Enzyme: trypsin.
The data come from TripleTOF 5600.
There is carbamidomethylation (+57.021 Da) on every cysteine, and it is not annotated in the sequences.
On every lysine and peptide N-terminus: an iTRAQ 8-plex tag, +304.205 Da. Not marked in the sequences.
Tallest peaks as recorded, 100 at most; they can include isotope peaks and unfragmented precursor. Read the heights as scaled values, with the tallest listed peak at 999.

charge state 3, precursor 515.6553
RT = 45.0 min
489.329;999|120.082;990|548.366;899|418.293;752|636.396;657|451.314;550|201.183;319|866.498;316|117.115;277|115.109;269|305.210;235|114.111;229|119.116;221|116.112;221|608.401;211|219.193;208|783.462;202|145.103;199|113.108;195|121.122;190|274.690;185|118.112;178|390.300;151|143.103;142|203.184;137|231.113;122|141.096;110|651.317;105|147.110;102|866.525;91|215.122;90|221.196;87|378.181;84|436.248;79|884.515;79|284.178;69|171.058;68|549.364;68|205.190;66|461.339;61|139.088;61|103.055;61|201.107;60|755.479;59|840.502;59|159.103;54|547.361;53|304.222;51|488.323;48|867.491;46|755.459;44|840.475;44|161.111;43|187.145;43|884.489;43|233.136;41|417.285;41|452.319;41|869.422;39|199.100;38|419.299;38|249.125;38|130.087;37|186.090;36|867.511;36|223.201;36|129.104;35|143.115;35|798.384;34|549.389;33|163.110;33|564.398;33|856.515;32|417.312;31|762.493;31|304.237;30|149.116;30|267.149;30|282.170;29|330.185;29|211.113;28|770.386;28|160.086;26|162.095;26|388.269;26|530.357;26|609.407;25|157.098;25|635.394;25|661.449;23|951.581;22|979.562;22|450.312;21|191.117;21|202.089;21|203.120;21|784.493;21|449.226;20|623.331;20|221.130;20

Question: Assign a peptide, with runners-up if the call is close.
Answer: IAFFTLPK
Match confidence: almost certain
Other contenders: none close

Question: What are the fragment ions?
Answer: 113.108 = tag reporter | 114.111 = tag reporter | 115.109 = tag reporter | 116.112 = tag reporter | 117.115 = tag reporter | 118.112 = tag reporter | 119.116 = tag reporter | 121.122 = tag reporter | 274.690 = y2(2+) | 305.210 = whole tag | 390.300 = a1 | 418.293 = b1 | 419.299 = b1 M+1 | 451.314 = y1 | 452.319 = y1 M+1 | 461.339 = a2 | 489.329 = b2 | 530.357 = y2-18 | 548.366 = y2 | 549.364 = y2 M+1 | 608.401 = a3 | 609.407 = a3 M+1 | 636.396 = b3 | 661.449 = y3 | 762.493 = y4 | 783.462 = b4 | 856.515 = a5 | 866.498 = b5-18 | 884.515 = b5

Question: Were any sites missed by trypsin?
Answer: No, none.

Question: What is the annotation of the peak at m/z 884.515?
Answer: The signal at m/z 884.515 is annotated b5: the first 5 residues (IAFFT), charge 1+.

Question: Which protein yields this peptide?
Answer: Regulator of nonsense transcripts 1 (Upf1, Q9EPU0), residues 337 to 344.